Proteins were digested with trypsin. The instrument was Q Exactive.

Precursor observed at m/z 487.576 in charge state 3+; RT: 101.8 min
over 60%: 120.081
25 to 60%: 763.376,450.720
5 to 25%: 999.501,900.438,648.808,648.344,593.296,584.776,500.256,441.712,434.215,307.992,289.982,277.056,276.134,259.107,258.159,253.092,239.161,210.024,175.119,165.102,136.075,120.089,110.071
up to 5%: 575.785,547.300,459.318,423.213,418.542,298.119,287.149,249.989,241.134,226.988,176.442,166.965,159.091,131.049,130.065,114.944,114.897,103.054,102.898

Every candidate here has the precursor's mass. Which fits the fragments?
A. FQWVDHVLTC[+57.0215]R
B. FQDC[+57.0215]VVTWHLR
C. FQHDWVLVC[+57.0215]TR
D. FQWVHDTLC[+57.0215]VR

FQWVHDTLC[+57.0215]VR, labeled D. How many b and y ions does each candidate match? 8 for A, 3 for B, 4 for C and 11 for D.

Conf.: 99%
Assignments: immonium F 120.081; y(7)++ 450.720; y(6) 763.376; immonium H 110.071; y(7) 900.438; y(5) 648.344; y(10)-NH3++ 648.808; y(8)++ 500.256; y(9)-NH3++ 584.776; y(3) 434.215; int HD 253.092; y(1) 175.119; b(2) 276.134; y(8) 999.501; y(9)++ 593.296; y(7)-H2O++ 441.712; b(2)-NH3 259.107; int WVH 423.213; y(4) 547.300; immonium W 159.091